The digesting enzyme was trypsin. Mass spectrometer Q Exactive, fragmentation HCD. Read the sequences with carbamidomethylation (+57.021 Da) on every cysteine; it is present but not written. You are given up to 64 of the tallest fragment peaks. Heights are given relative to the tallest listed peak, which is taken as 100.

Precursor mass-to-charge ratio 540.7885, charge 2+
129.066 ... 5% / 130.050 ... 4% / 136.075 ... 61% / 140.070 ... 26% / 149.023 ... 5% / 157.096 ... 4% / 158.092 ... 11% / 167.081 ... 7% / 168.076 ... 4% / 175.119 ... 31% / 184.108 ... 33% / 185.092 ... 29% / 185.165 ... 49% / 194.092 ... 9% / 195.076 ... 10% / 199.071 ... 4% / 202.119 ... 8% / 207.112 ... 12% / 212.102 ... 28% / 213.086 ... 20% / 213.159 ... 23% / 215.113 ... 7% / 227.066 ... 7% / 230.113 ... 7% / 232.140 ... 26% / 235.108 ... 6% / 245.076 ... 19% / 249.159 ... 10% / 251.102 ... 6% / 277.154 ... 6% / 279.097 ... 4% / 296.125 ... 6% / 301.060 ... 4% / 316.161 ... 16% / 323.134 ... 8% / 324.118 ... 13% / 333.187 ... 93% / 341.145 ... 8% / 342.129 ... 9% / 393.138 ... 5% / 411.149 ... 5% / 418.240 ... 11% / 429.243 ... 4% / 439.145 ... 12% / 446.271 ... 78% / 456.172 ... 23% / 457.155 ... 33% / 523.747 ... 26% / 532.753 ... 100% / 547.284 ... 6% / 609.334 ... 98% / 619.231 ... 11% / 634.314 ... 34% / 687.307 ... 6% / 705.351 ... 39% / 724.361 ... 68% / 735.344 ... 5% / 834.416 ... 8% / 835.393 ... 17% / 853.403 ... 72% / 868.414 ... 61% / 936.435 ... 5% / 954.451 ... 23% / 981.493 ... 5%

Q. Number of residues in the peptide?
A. 10 residues long.

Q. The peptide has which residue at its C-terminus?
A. The residue is arginine (R).

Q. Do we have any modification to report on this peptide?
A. Modifications to report: none.

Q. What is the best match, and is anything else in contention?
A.
* VLYASETAAR, 0.99

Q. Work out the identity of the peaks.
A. {"136.075": "imm. Y", "158.092": "y1-NH3", "175.119": "y1", "185.165": "a2", "213.159": "b2", "418.240": "y4", "547.284": "y5", "634.314": "y6", "705.351": "y7", "868.414": "y8", "981.493": "y9"}

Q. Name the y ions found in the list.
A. y1, y4, y5, y6, y7, y8 and y9.

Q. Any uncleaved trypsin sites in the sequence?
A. Missed sites: 0.